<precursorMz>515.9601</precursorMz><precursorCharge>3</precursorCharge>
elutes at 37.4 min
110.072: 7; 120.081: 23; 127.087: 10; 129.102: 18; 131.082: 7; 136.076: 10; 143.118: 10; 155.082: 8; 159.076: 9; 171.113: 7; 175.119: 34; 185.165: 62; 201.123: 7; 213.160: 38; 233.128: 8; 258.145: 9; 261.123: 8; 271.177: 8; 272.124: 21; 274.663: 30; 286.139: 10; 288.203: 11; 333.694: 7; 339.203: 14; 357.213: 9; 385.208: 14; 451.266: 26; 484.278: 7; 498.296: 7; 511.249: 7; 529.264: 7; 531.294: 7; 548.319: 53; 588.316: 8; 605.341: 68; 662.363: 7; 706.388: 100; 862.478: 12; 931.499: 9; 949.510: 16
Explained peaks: 175.12 is y1 | 288.20 is y2 | 451.27 is y3 | 548.32 is y4 | 274.66 is y4++ | 605.34 is y5 | 706.39 is y6 | 862.48 is y8 | 949.51 is y9 | 213.16 is b2 | 484.28 is b5 | 271.18 is y2-NH3 | 531.29 is y4-NH3 | 588.32 is y5-NH3 | 931.50 is y9-H2O | 185.17 is a2 | 127.09 is GP-CO internal | 131.08 is TG-CO internal | 143.12 is GL-CO internal | 155.08 is GP internal | 159.08 is TG internal | 171.11 is GL internal | 201.12 is LS internal | 233.13 is PY-CO internal | 258.15 is GLS internal | 261.12 is PY internal | 272.12 is VDG internal | 286.14 is DGL internal | 357.21 is LSGV internal | 385.21 is LVDG internal | 136.08 is immonium Y
Best candidate: VLVDGLSGVTGPYIR
Est. probability: 99%
Formula: C70H116N18O21 | Theoretical neutral mass: 1544.8562 Da | Error: +1.4 ppm | Protein match: phosphoglucomutase (alpha-D-glucose-1,6-bisphosphate-dependent) (EmuJ_000943900, A0A068YB15) | Protein positions: 228-242 | Protein's organism: Echinococcus multilocularis

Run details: This one is from Echinococcus multilocularis. Experimental condition: material: metacestode vesicle tissue; method: nanoLC C18, Q Exactive, data-dependent label-free. The protease here was trypsin. The experiment used HCD for fragmentation.